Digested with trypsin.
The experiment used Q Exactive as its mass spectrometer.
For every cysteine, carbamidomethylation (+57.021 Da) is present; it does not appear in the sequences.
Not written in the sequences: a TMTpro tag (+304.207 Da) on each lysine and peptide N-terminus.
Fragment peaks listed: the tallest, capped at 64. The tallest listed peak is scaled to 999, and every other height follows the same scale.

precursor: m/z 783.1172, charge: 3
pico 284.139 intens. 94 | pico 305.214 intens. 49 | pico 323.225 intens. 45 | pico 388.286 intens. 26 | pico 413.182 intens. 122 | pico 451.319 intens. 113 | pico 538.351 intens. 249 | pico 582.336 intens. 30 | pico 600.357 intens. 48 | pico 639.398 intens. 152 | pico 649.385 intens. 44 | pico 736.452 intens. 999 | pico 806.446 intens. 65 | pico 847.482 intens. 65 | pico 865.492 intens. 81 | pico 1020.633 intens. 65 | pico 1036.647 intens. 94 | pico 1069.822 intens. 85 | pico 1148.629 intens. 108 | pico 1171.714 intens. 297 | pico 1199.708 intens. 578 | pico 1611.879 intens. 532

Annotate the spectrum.
451.319,y1
538.351,y2
639.398,y3
736.452,y4
865.492,y5
1148.629,y7
1036.647,b6
1199.708,b7
600.357,b7++
1611.879,b10
806.446,b10++
847.482,y5-H2O
1171.714,a7
284.139,internal PW
413.182,internal PWE
305.214,whole tag

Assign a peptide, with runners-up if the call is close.
TRTILFYPWEPTSK, probability 0.99

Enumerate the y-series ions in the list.
y1, y2, y3, y4, y5 and y7.